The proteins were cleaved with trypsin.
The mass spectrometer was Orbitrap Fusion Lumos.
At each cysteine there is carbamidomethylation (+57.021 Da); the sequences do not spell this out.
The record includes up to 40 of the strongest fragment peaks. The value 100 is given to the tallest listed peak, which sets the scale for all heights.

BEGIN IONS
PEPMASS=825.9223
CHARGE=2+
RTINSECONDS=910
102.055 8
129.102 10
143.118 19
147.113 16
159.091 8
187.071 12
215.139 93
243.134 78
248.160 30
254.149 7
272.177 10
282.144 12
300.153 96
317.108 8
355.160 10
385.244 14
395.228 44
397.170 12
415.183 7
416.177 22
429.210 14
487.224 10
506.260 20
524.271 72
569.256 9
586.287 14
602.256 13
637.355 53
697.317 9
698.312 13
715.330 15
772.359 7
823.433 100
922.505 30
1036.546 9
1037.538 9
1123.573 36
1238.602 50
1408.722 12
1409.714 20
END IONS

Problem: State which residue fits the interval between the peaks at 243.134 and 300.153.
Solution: It works out to 57.019, which fits glycine (G) (residue mass 57.021).

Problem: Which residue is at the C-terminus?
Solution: The residue is lysine (K).

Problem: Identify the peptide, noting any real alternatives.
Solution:
1. IEGLDSNVWIEFTK, probability 99%

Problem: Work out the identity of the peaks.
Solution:
147.113 → y1
248.160 → y2
395.228 → y3
524.271 → y4
637.355 → y5
823.433 → y6
922.505 → y7
1036.546 → y8
1123.573 → y9
1238.602 → y10
243.134 → b2
300.153 → b3
129.102 → y1-H2O
506.260 → y4-H2O
282.144 → b3-H2O
215.139 → a2
187.071 → int. EG
317.108 → int. DSN
415.183 → int. EGLD
416.177 → int. DSNV
429.210 → int. WIE
102.055 → E immonium
159.091 → W immonium